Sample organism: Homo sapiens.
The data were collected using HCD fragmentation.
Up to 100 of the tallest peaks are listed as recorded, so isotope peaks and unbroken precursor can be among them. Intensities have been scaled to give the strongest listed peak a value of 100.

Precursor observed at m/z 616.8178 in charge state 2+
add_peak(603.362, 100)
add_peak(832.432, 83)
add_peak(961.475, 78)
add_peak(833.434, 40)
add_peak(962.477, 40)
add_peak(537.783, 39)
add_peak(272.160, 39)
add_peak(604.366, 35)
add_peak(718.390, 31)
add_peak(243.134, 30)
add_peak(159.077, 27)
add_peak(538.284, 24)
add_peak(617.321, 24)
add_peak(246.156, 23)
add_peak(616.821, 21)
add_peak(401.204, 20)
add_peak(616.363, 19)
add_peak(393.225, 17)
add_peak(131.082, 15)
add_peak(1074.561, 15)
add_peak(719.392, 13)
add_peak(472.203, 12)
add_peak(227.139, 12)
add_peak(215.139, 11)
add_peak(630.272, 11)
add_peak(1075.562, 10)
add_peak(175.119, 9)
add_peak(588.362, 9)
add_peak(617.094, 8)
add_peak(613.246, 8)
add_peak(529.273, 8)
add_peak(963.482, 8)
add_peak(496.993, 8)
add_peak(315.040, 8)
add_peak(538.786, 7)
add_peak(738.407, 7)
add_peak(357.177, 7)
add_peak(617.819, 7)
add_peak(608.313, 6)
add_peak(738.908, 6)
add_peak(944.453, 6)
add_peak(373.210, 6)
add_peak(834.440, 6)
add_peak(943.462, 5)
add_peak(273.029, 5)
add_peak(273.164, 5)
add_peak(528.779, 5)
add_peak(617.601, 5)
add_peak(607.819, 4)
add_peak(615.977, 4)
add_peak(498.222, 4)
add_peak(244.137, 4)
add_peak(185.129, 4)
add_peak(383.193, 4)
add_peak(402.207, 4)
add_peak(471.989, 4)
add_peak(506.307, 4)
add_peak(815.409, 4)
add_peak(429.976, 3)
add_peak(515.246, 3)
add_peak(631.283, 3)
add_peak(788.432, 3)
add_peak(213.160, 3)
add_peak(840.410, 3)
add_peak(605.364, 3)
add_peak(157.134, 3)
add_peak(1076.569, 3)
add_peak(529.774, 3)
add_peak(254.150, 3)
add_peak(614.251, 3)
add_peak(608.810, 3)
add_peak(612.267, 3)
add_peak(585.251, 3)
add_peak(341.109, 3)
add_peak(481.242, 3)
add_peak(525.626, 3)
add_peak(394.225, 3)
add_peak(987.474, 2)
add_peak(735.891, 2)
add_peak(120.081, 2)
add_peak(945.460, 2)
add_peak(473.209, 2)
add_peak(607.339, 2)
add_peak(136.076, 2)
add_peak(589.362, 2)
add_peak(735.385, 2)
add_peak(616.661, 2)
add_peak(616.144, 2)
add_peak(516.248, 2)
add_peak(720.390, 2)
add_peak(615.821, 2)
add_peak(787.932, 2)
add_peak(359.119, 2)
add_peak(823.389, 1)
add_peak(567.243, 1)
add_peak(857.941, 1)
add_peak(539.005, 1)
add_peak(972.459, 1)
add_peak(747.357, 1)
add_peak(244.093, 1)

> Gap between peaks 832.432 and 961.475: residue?
Gap: 129.043 | Match: glutamate (E) | Residue mass: 129.043

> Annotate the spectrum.
* 175.119 = y1
* 246.156 = y2
* 393.225 = y3
* 506.307 = y4
* 603.362 = y5
* 718.390 = y6
* 832.432 = y7
* 961.475 = y8
* 481.242 = y8++
* 1074.561 = y9
* 537.783 = y9++
* 159.077 = b2
* 272.160 = b3
* 401.204 = b4
* 515.246 = b5
* 630.272 = b6
* 840.410 = b8
* 987.474 = b9
* 815.409 = y7-NH3
* 943.462 = y8-H2O
* 944.453 = y8-NH3
* 528.779 = y9-H2O++
* 529.273 = y9-NH3++
* 254.150 = b3-H2O
* 383.193 = b4-H2O
* 498.222 = b5-NH3
* 612.267 = b6-H2O
* 613.246 = b6-NH3
* 823.389 = b8-NH3
* 131.082 = a2
* 373.210 = a4
* 616.821 = precursor++
* 157.134 = int AL-CO
* 185.129 = int AL
* 215.139 = int LE-CO
* 243.134 = int LE
* 244.093 = int EN
* 341.109 = int END-H2O
* 357.177 = int LEN
* 359.119 = int END
* 472.203 = int LEND
* 120.081 = imm(F)
* 244.137 = int LE M+1
* 273.164 = b3 M+1
* 394.225 = y3 M+1
* 402.207 = b4 M+1
* 473.209 = int LEND M+1
* 516.248 = b5 M+1
* 529.774 = y9-NH3++ M+1
* 538.284 = y9++ M+1
* 538.786 = y9++ M+2
* 604.366 = y5 M+1
* 605.364 = y5 M+2
* 614.251 = b6-NH3 M+1
* 617.321 = precursor++ M+1
* 617.819 = precursor++ M+2
* 719.392 = y6 M+1
* 720.390 = y6 M+2
* 833.434 = y7 M+1
* 834.440 = y7 M+2
* 945.460 = y8-NH3 M+1
* 962.477 = y8 M+1
* 963.482 = y8 M+2
* 1075.562 = y9 M+1
* 1076.569 = y9 M+2

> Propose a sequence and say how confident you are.
SALENDPLFAR [0.99]

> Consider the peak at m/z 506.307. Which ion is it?
At m/z 506.307 the ion is y4, which denotes the last 4 residues (LFAR), charge 1+.

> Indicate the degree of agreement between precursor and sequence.
The error is +1.1 ppm, given a calculated m/z of 616.8171.

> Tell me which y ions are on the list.
y1, y2, y3, y4, y5, y6, y7, y8 and y9.

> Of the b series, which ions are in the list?
b2, b3, b4, b5, b6, b8 and b9.